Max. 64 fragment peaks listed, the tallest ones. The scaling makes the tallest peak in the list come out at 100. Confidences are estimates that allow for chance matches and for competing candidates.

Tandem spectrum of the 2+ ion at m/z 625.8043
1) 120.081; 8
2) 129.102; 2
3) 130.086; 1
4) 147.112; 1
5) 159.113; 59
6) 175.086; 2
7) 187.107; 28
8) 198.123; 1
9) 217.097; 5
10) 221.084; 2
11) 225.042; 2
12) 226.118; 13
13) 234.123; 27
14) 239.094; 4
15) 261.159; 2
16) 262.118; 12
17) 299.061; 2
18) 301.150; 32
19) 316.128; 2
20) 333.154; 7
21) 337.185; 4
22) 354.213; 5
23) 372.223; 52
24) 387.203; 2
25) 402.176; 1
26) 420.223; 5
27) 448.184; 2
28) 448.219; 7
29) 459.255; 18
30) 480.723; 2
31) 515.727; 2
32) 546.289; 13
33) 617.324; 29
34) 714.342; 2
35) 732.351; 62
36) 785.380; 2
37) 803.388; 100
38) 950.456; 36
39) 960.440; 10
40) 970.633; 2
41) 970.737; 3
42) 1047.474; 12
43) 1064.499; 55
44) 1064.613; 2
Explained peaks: 147.112 y1 +K | 372.223 y3 +PQ | 459.255 y4 +S | 546.289 y5 +S | 617.324 y6 +A | 732.351 y7 +D | 803.388 y8 +A | 950.456 y9 +F | 1064.499 y10 +N | 187.107 b2 +SV | 301.150 b3 +N | 448.219 b4 +F | 129.102 y1-H2O | 130.086 y1-NH3 | 354.213 y3-H2O | 714.342 y7-H2O | 785.380 y8-H2O | 1047.474 y10-NH3 | 159.113 a2 | 420.223 a4 | 198.123 PQ-CO internal | 226.118 PQ internal | 234.123 NF-CO internal | 262.118 NF internal | 333.154 NFA internal | 448.184 NFAD internal | 120.081 F immonium
Putative peptide: SVNFADASSPQK [0.99]
Calculated monoisotopic mass: 1249.5939 Da
Mass error: +0.1 ppm
Matched intensity: 92%
Bond coverage: 9 of 11
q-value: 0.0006
Protein match: Kinase, SCY1 (SS50377_17229, V6LEZ7)
Organism: Spironucleus salmonicida
Precursor neutral mass: 1249.594 Da
Stretches of unproven order: S1-V2, P10-Q11

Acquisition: Sample organism: Spironucleus salmonicida. Experimental condition: extract: native anti-HA co-immunoprecipitation eluate. The digest was prepared with trypsin. These spectra were measured on Orbitrap Fusion Lumos.